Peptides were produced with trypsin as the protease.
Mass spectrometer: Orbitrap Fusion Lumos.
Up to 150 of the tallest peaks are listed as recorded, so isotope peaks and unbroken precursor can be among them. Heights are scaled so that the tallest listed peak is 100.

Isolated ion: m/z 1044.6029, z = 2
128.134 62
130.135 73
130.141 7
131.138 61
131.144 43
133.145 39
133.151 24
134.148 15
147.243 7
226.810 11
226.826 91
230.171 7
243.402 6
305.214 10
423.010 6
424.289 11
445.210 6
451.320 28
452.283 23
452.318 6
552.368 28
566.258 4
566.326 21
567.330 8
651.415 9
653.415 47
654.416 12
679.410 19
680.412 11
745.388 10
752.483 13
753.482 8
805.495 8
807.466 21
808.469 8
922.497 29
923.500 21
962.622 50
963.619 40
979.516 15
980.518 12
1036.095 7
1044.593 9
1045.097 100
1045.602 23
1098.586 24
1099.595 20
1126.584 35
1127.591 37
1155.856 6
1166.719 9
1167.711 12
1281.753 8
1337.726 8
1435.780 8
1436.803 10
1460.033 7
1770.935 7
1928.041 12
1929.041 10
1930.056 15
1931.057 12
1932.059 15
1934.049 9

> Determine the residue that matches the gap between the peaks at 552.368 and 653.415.
The spacing comes out at 101.047. That corresponds to threonine (T), residue mass 101.048.

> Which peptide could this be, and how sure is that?
[+304.2071]-FNLQDGFPLVTTK[+304.2071]
P(correct): 99%

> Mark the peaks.
130.135: tag reporter; 128.134: tag reporter; 131.138: tag reporter; 962.622: y6; 653.415: y3; 131.144: tag reporter; 963.619: y6 13C; 133.145: tag reporter; 1127.591: b7 13C; 1126.584: b7; 922.497: b5; 451.320: y1; 552.368: y2; 1098.586: a7; 133.151: tag reporter; 452.283: b1; 807.466: b4; 566.326: b2; 923.500: b5 13C; 1099.595: a7 13C; 679.410: b3; 979.516: b6; 134.148: tag reporter; 752.483: y4; 980.518: b6 13C; 654.416: y3 13C; 424.289: a1; 680.412: b3 13C; 305.214: cleaved tag; 651.415: a3; 1166.719: y8; 567.330: b2 13C; 753.482: y4 13C; 1435.780: b10; 808.469: b4 13C; 1036.095: prec-NH3++; 130.141: tag reporter

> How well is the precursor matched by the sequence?
Calc. m/z 1044.6029, error 0.0 ppm.

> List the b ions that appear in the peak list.
b1, b2, b3, b4, b5, b6, b7 and b10.